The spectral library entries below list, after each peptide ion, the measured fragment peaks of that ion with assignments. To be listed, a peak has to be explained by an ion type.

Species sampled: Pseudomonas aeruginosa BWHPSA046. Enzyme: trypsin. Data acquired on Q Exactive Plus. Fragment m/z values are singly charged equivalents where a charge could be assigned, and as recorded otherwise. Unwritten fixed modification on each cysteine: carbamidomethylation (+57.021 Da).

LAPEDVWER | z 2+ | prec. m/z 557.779
84.045 <20> <imm(E-18)>
86.097 <86> <imm(L/I)>
102.055 <6> <imm(E)>
157.110 <3> <y1-18>
157.134 <18> <a2>
159.092 <7> <imm(W)>
175.119 <13> <y1>
185.129 <8> <b2>
199.109 <8> <int(PE-28)>
227.103 <13> <int(PE)>
342.128 <7> <int(PED)>
456.715 <3> <y7-18^2>
490.243 <9> <y3>
589.310 <9> <y4>
704.333 <33> <y5>
833.376 <27> <y6>
930.432 <100> <y7>
Match confidence: firm, 99%

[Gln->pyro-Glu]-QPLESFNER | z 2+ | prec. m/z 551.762
84.045 <8> <a1>
86.097 <100> <imm(L/I)>
87.056 <4> <imm(N)>
101.072 <6> <imm(Q)>
102.056 <7> <imm(E)>
112.087 <4> <imm(R-17)>
120.081 <25> <imm(F)>
158.093 <4> <y1-17>
175.119 <31> <y1>
181.097 <6> <a2>
209.092 <8> <b2>
294.184 <4> <a3>
418.207 <4> <y3>
565.276 <7> <y4>
652.305 <30> <y5>
763.336 <4> <y6-18>
781.345 <6> <y6>
894.435 <4> <y7>
Match confidence: firm, 99%

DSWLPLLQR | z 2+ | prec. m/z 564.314
84.045 <2> <imm(Q-17)>
86.097 <34> <imm(L/I)>
88.040 <1> <a1>
159.091 <50> <imm(W)>
175.119 <10> <y1>
183.150 <1> <int(LP-28)>
211.145 <2> <int(LP)>
242.150 <1> <int(LQ)>
371.134 <24> <b3-18>
389.145 <12> <b3>
416.265 <1> <y3>
529.348 <2> <y4>
626.398 <100> <y5>
739.482 <17> <y6>
925.554 <2> <y7>
Match confidence: firm, 99%